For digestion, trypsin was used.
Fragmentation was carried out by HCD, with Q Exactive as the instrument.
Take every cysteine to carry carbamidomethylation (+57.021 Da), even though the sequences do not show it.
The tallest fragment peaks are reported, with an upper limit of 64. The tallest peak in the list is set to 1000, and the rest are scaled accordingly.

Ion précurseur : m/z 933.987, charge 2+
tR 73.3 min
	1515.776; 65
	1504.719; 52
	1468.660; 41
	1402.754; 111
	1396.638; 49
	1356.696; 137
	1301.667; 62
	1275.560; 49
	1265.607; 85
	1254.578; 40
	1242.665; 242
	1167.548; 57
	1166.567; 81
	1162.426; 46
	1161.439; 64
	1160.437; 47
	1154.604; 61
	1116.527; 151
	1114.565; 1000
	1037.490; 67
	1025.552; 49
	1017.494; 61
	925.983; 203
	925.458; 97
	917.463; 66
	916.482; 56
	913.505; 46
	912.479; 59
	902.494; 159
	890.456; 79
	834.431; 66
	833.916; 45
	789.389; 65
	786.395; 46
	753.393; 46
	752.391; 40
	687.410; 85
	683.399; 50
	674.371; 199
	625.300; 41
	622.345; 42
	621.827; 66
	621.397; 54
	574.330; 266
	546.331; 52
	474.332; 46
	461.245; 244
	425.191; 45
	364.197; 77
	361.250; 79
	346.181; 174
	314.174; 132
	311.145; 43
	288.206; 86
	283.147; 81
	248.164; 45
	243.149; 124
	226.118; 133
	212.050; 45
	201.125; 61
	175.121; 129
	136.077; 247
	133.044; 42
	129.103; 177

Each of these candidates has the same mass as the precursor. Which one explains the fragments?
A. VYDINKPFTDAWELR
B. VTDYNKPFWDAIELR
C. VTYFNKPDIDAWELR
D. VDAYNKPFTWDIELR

Choice C (VTYFNKPDIDAWELR).

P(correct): 99%
Annotation: 136.08: imm(Y) | 175.12: y(1) | 201.13: b(2) | 243.15: internal NK | 288.21: y(2) | 346.18: b(3)-H2O | 621.83: y(10)++ | 625.30: b(5) | 674.37: y(5) | 752.39: y(12)++ | 753.39: b(6) | 789.39: y(6) | 833.92: y(13)++ | 902.49: y(7) | 925.46: precursor-NH3++ | 1017.49: y(8) | 1114.57: y(9) | 1242.67: y(10) | 1356.70: y(11)